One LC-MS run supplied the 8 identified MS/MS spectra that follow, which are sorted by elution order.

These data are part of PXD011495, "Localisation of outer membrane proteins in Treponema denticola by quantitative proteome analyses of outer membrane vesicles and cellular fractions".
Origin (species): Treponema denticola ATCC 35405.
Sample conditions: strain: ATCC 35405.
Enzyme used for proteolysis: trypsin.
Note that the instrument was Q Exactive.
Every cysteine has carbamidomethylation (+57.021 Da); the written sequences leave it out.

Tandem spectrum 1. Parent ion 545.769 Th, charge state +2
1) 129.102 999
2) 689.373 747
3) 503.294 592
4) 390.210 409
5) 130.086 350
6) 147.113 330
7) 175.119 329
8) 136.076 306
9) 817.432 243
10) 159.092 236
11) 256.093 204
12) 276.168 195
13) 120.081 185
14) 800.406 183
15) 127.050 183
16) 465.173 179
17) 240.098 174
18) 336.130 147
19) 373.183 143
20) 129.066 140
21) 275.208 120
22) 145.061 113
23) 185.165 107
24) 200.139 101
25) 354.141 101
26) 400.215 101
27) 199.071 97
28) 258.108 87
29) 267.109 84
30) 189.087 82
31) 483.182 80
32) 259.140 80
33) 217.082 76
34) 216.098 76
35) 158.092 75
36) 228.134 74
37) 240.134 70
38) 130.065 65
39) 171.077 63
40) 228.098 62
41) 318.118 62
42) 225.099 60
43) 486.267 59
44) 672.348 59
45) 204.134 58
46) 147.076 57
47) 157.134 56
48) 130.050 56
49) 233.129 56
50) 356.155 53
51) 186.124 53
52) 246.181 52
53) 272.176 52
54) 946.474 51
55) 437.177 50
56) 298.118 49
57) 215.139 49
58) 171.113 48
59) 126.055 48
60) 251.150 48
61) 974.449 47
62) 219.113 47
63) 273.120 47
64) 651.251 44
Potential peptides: {"GSEQWLNTR": "99%"}
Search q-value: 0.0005
Species: Treponema denticola
Peak identities: y1 at 175.119, y2 at 276.168, y3 at 390.210, y4 at 503.294, y5 at 689.373, y6 at 817.432, y7 at 946.474, b2 at 145.061, y1-NH3 at 158.092, y2-NH3 at 259.140, y3-NH3 at 373.183, y4-NH3 at 486.267, y5-NH3 at 672.348, y6-NH3 at 800.406, y6-H2O(2+) at 400.215, b2-H2O at 127.050, b3-H2O at 256.093, internal-SE-CO at 189.087, internal-SE-H2O at 199.071, internal-LN-CO at 200.139, internal-NT at 216.098, internal-SE at 217.082, internal-LN at 228.134, internal-EQ-H2O at 240.098, internal-EQ at 258.108, imm(W) at 159.092

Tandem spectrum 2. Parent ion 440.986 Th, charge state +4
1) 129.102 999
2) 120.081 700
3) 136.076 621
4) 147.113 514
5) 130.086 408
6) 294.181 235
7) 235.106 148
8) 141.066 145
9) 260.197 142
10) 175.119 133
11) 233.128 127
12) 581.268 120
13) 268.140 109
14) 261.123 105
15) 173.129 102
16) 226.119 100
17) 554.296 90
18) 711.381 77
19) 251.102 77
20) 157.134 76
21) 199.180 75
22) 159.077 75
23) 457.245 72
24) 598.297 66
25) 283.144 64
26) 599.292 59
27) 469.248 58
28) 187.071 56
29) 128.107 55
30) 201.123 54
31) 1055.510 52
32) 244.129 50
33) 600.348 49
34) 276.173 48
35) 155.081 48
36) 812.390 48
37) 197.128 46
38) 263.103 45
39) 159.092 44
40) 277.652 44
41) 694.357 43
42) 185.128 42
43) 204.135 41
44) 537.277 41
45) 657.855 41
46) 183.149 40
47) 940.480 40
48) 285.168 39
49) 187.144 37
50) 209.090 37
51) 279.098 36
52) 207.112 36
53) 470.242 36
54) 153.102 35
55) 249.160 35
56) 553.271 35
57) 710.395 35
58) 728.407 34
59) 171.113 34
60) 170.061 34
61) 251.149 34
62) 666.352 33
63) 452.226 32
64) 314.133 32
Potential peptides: {"IADFDKNVRPDTELK": "90%"}
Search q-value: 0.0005
Species: Treponema denticola
Peak identities: y1 at 147.113, y2 at 260.197, y11(2+) at 657.855, b2 at 185.128, b8(2+) at 452.226, y1-H2O at 129.102, y1-NH3 at 130.086, a2 at 157.134, internal-PDT at 314.133, imm(F) at 120.081

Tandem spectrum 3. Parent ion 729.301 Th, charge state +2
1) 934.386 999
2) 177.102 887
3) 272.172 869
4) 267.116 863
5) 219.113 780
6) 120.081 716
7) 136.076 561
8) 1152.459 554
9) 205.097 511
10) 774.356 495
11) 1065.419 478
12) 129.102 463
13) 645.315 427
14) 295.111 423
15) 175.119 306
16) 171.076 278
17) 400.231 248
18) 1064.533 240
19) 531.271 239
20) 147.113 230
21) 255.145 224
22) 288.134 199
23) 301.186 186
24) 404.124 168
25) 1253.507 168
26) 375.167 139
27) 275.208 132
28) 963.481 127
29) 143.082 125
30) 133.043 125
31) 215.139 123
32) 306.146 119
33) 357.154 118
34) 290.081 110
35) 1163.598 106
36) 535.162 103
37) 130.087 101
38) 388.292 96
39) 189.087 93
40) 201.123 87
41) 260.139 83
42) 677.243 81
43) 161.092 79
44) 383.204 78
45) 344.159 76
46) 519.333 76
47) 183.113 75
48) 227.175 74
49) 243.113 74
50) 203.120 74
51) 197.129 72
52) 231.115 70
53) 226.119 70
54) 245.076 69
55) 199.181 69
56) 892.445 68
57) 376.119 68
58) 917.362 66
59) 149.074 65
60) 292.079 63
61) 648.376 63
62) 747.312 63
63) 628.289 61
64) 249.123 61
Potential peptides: {"GFTSMCENMQPR": "99%"}
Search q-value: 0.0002
Species: Treponema denticola
Peak identities: y1 at 175.119, y2 at 272.172, y3 at 400.231, y4 at 531.271, y5 at 645.315, y6 at 774.356, y7 at 934.386, y8 at 1065.419, y9 at 1152.459, y10 at 1253.507, b2 at 205.097, b3 at 306.146, y2-NH3 at 255.145, y3-NH3 at 383.204, y5-NH3 at 628.289, y7-NH3 at 917.362, b3-H2O at 288.134, b4-H2O at 375.167, a2 at 177.102, internal-TS-CO at 161.092, internal-TS-H2O at 171.076, internal-TS at 189.087, internal-QP at 226.119, internal-FT at 249.123, internal-CE at 290.081, internal-MC at 292.079, internal-CEN at 404.124, internal-MCEN at 535.162, imm(F) at 120.081, imm(C(cam)) at 133.043
Likely interfering peptide: YMVTAEDEMLKK, charge 2, m/z 729.35; its peaks: y1 at 147.113, y2 at 275.208, b2 at 295.111, y3 at 388.292, y4 at 519.333, y5 at 648.376, y7 at 892.445, y8 at 963.481, y9 at 1064.533, y10 at 1163.598

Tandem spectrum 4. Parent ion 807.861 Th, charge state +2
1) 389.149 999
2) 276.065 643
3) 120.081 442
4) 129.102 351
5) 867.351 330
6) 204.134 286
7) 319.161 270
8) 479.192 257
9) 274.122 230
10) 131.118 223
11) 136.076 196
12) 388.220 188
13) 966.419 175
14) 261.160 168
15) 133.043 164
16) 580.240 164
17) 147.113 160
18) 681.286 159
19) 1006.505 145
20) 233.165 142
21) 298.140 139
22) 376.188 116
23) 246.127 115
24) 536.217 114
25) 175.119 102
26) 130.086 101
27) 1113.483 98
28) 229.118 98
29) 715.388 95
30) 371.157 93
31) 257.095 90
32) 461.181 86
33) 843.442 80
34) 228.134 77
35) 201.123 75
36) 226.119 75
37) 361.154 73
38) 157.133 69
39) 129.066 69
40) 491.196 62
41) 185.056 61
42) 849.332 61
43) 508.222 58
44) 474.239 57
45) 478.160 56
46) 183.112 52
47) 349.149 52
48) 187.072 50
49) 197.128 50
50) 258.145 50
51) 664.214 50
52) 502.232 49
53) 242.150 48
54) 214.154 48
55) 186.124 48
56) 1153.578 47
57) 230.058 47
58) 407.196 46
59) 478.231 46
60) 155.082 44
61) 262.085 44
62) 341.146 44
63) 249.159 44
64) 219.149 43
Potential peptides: {"ICDLFVGETTCDGK": "99%"}
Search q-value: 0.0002
Species: Treponema denticola
Peak identities: y1 at 147.113, y2 at 204.134, y3 at 319.161, y4 at 479.192, y5 at 580.240, y6 at 681.286, y8 at 867.351, y9 at 966.419, y10 at 1113.483, b2 at 274.122, b3 at 389.149, b4 at 502.232, y1-H2O at 129.102, y1-NH3 at 130.086, y2-H2O at 186.124, y4-H2O at 461.181, a2 at 246.127, a3 at 361.154, a4 at 474.239, internal-GE at 187.072, internal-DL-CO at 201.123, internal-DL at 229.118, internal-TC at 262.085, internal-CD at 276.065, internal-DLF at 376.188, internal-TTCD at 478.160, internal-CDLF at 536.217, imm(F) at 120.081, imm(C(cam)) at 133.043
Likely interfering peptide: IFNSFYQGNAAINR, charge 2, m/z 807.90; its peaks: y1 at 175.119, b2 at 261.160, y7 at 715.388, y8 at 843.442, y9 at 1006.505, y10 at 1153.578

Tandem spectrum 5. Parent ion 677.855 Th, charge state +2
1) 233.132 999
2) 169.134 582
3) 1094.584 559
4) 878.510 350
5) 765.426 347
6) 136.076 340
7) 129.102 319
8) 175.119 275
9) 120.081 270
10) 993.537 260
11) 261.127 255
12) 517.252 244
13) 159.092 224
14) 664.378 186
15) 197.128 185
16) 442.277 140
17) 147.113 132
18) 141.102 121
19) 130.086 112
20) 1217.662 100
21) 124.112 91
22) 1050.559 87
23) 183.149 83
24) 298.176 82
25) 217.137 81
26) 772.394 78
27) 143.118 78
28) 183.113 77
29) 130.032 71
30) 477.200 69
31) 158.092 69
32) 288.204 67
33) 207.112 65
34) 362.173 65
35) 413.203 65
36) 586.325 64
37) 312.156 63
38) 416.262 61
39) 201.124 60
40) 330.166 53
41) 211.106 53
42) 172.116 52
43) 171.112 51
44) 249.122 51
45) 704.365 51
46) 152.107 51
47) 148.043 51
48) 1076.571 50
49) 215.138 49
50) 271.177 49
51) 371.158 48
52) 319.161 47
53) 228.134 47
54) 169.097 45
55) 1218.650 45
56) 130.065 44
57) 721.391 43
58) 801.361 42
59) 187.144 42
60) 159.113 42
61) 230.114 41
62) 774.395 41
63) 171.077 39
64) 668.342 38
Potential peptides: {"M(ox)ITDLTFTQLR": "99%"}
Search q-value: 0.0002
Species: Treponema denticola
Peak identities: y1 at 175.119, y2 at 288.204, y3 at 416.262, y5 at 664.378, y6 at 765.426, y7 at 878.510, y8 at 993.537, y9 at 1094.584, b2 at 261.127, b3 at 362.173, b4 at 477.200, y1-NH3 at 158.092, y2-NH3 at 271.177, y9-H2O at 1076.571, b2-CH4SO at 197.128, b3-CH4SO at 298.176, b4-CH4SO at 413.203, a2 at 233.132, internal-IT-CO at 187.144, internal-IT at 215.138, internal-TQ at 230.114, internal-TF at 249.122, internal-ITD-H2O at 312.156, internal-ITD at 330.166, imm(F) at 120.081

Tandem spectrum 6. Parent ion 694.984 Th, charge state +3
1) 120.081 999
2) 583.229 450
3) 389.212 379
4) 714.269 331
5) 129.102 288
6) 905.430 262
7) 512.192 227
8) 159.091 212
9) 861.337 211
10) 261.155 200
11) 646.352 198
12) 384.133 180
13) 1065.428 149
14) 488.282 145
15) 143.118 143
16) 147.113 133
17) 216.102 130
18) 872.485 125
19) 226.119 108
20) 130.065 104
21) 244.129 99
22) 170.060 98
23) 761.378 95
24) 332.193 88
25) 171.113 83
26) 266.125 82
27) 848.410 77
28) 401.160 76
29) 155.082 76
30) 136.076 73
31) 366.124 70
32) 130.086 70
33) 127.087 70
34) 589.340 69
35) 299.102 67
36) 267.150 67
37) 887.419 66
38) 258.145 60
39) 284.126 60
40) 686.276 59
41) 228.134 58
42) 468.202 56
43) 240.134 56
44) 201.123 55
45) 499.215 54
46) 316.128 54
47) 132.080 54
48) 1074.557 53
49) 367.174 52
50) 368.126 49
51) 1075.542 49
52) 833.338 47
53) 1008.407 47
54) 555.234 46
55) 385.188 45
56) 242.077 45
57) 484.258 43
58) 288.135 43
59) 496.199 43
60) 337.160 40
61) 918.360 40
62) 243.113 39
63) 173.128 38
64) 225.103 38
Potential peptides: {"DMHQAMFFGLGSDGTVGANK": "99%"}
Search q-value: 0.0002
Species: Treponema denticola
Peak identities: y1 at 147.113, y2 at 261.155, y3 at 332.193, y4 at 389.212, y5 at 488.282, y7 at 646.352, y8 at 761.378, y9 at 848.410, y10 at 905.430, y12 at 1075.542, b3 at 384.133, b4 at 512.192, b5 at 583.229, b6 at 714.269, b7 at 861.337, b8 at 1008.407, b9 at 1065.428, y1-H2O at 129.102, y1-NH3 at 130.086, y2-NH3 at 244.129, y10-H2O at 887.419, b3-H2O at 366.124, b8-NH3(2+) at 496.199, a5 at 555.234, a6 at 686.276, a7 at 833.338, internal-GL-CO at 143.118, internal-GL at 171.113, internal-TV-CO at 173.128, internal-TV at 201.123, internal-GLG at 228.134, internal-LGS-H2O at 240.134, internal-LGS at 258.145, internal-HQ at 266.125, internal-HQA at 337.160, internal-MHQA at 468.202, imm(F) at 120.081

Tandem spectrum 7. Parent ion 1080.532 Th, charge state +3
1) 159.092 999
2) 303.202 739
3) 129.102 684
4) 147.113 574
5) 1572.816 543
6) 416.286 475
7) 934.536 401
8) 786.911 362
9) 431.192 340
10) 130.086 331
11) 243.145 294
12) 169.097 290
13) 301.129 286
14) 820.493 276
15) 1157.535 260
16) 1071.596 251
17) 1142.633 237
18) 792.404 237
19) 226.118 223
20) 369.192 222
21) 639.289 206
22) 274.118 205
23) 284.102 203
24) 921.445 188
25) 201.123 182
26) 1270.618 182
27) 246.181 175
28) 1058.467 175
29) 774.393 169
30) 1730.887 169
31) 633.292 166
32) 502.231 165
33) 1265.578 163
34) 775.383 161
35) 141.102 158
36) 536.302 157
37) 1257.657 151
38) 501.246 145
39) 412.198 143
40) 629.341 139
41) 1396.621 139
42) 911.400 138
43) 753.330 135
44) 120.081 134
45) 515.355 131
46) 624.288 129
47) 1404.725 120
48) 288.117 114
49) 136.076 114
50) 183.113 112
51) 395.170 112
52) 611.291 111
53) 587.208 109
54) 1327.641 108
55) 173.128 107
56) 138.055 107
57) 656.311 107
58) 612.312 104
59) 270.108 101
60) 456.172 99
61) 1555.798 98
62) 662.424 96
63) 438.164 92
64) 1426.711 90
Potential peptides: {"LSWNKYEGTEGMISAPAFDAHNGTFVIGVK": "99%"}
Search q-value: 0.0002
Species: Treponema denticola
Peak identities: y1 at 147.113, y2 at 246.181, y3 at 303.202, y4 at 416.286, y5 at 515.355, y6 at 662.424, y8 at 820.493, y9 at 934.536, y10 at 1071.596, y10(2+) at 536.302, y11 at 1142.633, y12 at 1257.657, y13 at 1404.725, y15 at 1572.816, y15(2+) at 786.911, y17 at 1730.887, b2 at 201.123, b4 at 501.246, b5 at 629.341, b6 at 792.404, b7 at 921.445, b11 at 1265.578, b11(2+) at 633.292, b12 at 1396.621, y1-H2O at 129.102, y1-NH3 at 130.086, y15-NH3 at 1555.798, b2-H2O at 183.113, b3-H2O at 369.192, b5-NH3 at 612.312, b6-H2O at 774.393, b6-NH3 at 775.383, b11-H2O(2+) at 624.288, a2 at 173.128, internal-AP-CO at 141.102, internal-AP at 169.097, internal-NK at 243.145, internal-EGT-H2O at 270.108, internal-SW at 274.118, internal-EGT at 288.117, internal-WN at 301.129, internal-EGMI at 431.192, internal-PAFDA at 502.231, internal-PAFDAH at 639.289, imm(F) at 120.081, imm(Y) at 136.076, imm(W) at 159.092

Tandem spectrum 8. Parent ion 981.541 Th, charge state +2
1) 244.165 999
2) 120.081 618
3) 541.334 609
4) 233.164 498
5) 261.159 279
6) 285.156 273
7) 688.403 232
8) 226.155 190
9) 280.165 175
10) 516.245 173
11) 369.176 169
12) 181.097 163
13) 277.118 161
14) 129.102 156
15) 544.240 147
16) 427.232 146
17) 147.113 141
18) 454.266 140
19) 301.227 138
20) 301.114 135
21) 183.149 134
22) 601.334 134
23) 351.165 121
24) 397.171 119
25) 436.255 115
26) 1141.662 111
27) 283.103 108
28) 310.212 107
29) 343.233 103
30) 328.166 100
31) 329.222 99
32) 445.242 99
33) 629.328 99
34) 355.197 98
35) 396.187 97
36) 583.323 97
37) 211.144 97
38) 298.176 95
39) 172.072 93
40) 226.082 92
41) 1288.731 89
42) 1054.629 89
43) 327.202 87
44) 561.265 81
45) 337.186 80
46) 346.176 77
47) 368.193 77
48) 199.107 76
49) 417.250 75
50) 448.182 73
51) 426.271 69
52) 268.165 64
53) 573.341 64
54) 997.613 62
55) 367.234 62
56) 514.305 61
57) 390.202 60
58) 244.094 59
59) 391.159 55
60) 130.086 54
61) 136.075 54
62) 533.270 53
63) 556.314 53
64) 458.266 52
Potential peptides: {"LFENGLFSGPIVFPTVPK": "99%"}
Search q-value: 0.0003
Species: Treponema denticola
Peak identities: y1 at 147.113, y2 at 244.165, y3 at 343.233, y5 at 541.334, y6 at 688.403, y9 at 997.613, y10 at 1054.629, y11 at 1141.662, y12 at 1288.731, b2 at 261.159, b3 at 390.202, b5 at 561.265, y1-H2O at 129.102, y1-NH3 at 130.086, y2-H2O at 226.155, y4-H2O at 426.271, b5-NH3 at 544.240, a2 at 233.164, a5 at 533.270, internal-NG at 172.072, internal-PT-H2O at 181.097, internal-PI-CO at 183.149, internal-PT at 199.107, internal-PI at 211.144, internal-EN-H2O at 226.082, internal-EN at 244.094, internal-GPI at 268.165, internal-FE at 277.118, internal-PTV-H2O at 280.165, internal-ENG-H2O at 283.103, internal-NGL at 285.156, internal-PTV at 298.176, internal-ENG at 301.114, internal-PIV at 310.212, internal-FPT-H2O at 328.166, internal-FPT at 346.176, internal-SGPI at 355.197, internal-GPIV at 367.234, internal-FEN at 391.159, internal-VFPT at 445.242, internal-FENG at 448.182, imm(F) at 120.081